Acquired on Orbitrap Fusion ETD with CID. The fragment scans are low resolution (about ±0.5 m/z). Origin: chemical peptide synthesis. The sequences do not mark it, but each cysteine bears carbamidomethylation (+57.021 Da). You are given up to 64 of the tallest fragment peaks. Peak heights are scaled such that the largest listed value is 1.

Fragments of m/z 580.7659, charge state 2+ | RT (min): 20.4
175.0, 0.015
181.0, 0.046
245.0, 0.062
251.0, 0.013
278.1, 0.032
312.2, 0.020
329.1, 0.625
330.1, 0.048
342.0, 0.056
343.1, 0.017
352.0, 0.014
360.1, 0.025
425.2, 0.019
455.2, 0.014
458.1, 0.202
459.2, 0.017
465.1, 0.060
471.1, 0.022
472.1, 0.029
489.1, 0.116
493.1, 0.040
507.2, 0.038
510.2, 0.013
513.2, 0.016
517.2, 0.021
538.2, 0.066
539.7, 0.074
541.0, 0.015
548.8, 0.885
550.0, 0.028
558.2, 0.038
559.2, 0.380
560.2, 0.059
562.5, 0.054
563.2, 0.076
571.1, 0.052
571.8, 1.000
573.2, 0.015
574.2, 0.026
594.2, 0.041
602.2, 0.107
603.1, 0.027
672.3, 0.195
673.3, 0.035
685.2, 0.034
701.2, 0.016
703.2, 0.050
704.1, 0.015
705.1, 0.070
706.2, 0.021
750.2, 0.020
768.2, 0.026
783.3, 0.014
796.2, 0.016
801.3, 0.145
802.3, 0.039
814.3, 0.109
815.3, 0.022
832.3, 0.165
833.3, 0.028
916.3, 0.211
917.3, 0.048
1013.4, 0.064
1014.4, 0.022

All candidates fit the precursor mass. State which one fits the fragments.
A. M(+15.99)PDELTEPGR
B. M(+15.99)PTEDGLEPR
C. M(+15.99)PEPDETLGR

A. The matched b and y ions number 15 for A, 8 for B and 7 for C.

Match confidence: near certain, 99%
Fragment matches: parent-H2O^2 = 571.8, y3 = 329.1, y5 = 559.2, y8 = 916.3, y4 = 458.1, y6 = 672.3, b7 = 832.3, y7 = 801.3, b4 = 489.1, b7-H2O = 814.3, b5 = 602.2, y9 = 1013.4, b2 = 245.0, y5 13C = 560.2, b3-H2O = 342.0, b6 = 703.2, y8 13C = 917.3, y7 13C = 802.3, y9^2 = 507.2, y6 13C = 673.3, b6-H2O = 685.2, b7 13C = 833.3, b5 13C = 603.1, a5 = 574.2, b3 = 360.1, b7-H2O 13C = 815.3, y9 13C = 1014.4, b4-H2O = 471.1, y4 13C = 459.2, y1 = 175.0, b6 13C = 704.1